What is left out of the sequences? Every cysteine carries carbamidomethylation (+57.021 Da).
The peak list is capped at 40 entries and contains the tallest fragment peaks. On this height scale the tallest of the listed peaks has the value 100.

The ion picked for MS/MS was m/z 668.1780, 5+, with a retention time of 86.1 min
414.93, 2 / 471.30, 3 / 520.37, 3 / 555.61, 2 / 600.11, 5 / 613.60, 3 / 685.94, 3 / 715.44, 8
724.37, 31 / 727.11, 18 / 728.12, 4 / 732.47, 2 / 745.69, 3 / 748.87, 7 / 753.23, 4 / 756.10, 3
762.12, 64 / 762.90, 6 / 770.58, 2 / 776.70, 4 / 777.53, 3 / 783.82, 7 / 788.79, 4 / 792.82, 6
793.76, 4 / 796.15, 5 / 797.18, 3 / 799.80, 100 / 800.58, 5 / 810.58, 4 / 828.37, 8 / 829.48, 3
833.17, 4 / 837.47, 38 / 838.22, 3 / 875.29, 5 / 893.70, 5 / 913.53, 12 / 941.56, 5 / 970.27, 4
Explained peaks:
- 727.11: y12 2+
- 724.37: y18 3+
- 762.12: y19 3+ +L
- 799.80: y20 3+ +L
- 828.37: b9
- 941.56: b10 +L
- 893.70: b17 2+
- 913.53: a10 or y23 3+
- 829.48: b9 isotope
Proposed peptides:
1) VAASTGIDLLLLDDFKLVINDLTYHVRPPK (0.90)
Chemical formula: C154H250N38O44; Calculated monoisotopic mass: 3335.8493 Da; Backbone bonds with an ion: 6 of 29; Stretches of unproven order: V1-L9, D13-L17, I19-K30

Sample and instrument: The study's record names Mus musculus and Rattus norvegicus. Conditions of this sample: material: brain membrane fraction; treatment: affinity purification with anti-NRX1-3; method: Orbitrap Elite, CID top10. The protease used was trypsin. Fragmentation used: CID. Fragment m/z values are accurate only to about 0.5.